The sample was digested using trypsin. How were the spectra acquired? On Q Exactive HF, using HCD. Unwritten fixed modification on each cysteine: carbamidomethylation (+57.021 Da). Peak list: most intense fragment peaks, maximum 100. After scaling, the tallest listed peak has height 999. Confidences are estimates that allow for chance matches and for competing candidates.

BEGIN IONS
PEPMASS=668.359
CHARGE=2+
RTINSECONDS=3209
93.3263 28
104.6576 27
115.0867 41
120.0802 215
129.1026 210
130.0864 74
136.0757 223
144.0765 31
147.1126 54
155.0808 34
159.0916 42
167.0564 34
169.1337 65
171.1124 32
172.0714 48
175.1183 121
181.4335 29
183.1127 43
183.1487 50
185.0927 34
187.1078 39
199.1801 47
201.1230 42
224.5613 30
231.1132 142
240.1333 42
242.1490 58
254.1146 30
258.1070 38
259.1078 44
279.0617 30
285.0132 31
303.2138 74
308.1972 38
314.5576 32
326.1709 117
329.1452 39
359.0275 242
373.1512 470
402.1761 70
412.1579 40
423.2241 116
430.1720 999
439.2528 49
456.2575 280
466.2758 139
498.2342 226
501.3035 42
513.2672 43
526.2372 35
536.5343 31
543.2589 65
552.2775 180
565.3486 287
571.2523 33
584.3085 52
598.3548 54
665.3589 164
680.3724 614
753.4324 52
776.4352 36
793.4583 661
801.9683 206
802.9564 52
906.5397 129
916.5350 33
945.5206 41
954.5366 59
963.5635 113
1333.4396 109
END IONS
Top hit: (-17.03)-QFNGLLDVYRK, weak; else (-17.03)-QFNGLIDVYRK, weak
The sequence fits with Ile and with Leu.
Assigned peaks under the best match: b4 (430.1720), y6 (793.4583), y5 (680.3724), b3 (373.1512), y4 (565.3486), imm Y (136.0757), imm F (120.0802), y1-H2O (129.1026), a2 (231.1132), y3 (466.2758), y7 (906.5397), y8 (963.5635), y1-NH3 (130.0864), y2 (303.2138), a4 (402.1761), b5 (543.2589), y1 (147.1126), internal NG (172.0714), b2 (259.1078), b4-H2O (412.1579), y6-NH3 (776.4352), internal GL (171.1124), internal NG-CO (144.0765)